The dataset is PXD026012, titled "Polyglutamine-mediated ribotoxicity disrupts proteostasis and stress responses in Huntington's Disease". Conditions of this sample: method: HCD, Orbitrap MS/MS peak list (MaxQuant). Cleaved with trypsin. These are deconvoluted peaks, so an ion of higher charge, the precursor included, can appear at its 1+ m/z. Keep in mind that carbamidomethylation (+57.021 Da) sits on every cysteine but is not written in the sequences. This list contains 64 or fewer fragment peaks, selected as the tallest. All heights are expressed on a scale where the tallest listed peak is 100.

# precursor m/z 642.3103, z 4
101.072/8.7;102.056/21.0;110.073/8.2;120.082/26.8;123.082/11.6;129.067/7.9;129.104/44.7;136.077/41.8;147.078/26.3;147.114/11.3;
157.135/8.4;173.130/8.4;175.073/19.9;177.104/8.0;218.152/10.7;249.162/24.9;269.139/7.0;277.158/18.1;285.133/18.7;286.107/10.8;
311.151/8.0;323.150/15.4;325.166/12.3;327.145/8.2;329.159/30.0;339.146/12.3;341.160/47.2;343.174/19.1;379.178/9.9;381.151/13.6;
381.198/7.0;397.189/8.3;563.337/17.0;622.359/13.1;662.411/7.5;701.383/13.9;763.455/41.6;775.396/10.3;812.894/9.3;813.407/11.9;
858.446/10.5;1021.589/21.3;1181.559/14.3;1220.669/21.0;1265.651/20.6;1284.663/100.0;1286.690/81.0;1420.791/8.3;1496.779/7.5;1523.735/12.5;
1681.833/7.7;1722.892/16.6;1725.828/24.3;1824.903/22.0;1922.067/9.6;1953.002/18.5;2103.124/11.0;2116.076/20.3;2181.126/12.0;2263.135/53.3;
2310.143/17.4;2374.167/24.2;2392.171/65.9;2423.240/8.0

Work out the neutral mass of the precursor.
The value is 2565.212 Da, the product of (m/z − 1.00728) and 4.

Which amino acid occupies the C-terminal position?
Lysine, symbol K.

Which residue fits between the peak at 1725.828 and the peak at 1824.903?
Delta = 99.075; match: valine (V) (residue mass 99.068).

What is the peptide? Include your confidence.
SSEFYKVTTEEYQKAAEEVEAK (prob. 0.99)

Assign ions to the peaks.
147.11 y1 +K
218.15 y2 +A
775.40 y7
1265.65 y11
1523.74 y13 +EE
812.89 y14++ +T
1725.83 y15 +T
1824.90 y16 +V
1953.00 y17 +K
2116.08 y18 +Y
2263.14 y19 +F
2392.17 y20 +E
175.07 b2 +SS
129.10 y1-H2O
2374.17 y20-H2O
286.11 b3-H2O
147.08 a2
101.07 Imm-Q
102.06 Imm-E
120.08 Imm-F
136.08 Imm-Y

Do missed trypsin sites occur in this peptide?
missed=2; after K6 and K14.

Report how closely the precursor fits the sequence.
The deviation from the calculated m/z of 642.3103 is -0.1 ppm.

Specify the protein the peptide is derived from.
MICOS complex subunit Mic19 (Chchd3, Q9CRB9, Mus musculus), residues 152 to 173.